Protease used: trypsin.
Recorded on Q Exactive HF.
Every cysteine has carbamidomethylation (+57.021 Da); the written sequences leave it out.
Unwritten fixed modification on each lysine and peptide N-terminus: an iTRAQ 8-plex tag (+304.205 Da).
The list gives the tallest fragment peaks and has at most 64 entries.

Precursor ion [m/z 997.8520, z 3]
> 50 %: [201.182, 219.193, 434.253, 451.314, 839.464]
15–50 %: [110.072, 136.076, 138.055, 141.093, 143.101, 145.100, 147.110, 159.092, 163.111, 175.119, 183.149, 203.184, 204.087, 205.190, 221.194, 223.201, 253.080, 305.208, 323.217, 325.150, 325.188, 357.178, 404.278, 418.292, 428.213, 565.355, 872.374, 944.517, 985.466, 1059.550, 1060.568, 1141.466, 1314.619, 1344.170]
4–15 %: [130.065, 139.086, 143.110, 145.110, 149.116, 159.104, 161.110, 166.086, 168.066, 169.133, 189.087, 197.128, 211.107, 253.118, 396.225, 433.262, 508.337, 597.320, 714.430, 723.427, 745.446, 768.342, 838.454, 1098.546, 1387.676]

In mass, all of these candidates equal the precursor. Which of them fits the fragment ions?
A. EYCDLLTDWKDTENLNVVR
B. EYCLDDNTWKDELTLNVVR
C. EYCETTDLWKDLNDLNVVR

Choice A (EYCDLLTDWKDTENLNVVR). Matches among the b and y ions: 11 for A, 4 for B and 4 for C.

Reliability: firm, 99%
Ions assigned: 136.076 Imm-Y, 159.092 Imm-W, 175.119 y1, 357.178 internal-ENL, 434.253 b1, 597.320 b2, 714.430 y6, 839.464 y11++, 872.374 b4, 944.517 y8, 985.466 b5, 1059.550 y9, 1098.546 b6, 1314.619 b8